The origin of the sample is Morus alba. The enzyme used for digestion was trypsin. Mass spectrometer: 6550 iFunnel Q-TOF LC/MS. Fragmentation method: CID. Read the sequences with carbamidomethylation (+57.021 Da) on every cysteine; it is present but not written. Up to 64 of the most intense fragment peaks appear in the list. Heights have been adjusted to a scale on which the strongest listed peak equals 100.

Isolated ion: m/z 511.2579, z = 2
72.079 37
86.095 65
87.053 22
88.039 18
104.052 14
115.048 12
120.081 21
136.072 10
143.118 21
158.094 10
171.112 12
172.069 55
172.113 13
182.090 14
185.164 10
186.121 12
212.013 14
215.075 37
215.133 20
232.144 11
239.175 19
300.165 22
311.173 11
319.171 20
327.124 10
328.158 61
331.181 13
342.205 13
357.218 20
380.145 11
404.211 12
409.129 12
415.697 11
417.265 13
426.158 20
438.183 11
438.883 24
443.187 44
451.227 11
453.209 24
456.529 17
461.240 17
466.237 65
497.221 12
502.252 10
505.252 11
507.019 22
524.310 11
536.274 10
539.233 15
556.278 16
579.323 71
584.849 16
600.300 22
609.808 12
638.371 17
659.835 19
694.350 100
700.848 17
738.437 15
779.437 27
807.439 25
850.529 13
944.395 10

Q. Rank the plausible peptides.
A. (+43.01)-GNLDIFSGR
Confidence: 90%
Not ruled out: n/a

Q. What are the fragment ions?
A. {"y2": 232.144, "y3": 319.171, "y4": 466.237, "y5": 579.323, "y6": 694.350, "y7": 807.439, "y8++": 461.240, "b2": 215.075, "b3": 328.158, "b4": 443.187, "b5": 556.278, "y1-NH3": 158.094, "b4-NH3": 426.158, "a3": 300.165, "precursor-H2O++": 502.252, "imm(L/I)": 86.095, "imm(D)": 88.039, "imm(F)": 120.081}

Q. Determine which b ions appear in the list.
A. b2, b3, b4 and b5.

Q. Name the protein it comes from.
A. PLAT domain-containing protein (L484_003952, W9RJ27, Morus notabilis), residues 82 to 90.

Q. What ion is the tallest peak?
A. Peak m/z 694.350 -> y6: the last 6 residues (DIFSGR), charge 1+.

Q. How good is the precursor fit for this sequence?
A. The calculated m/z is 511.2567, so the error is +2.3 ppm.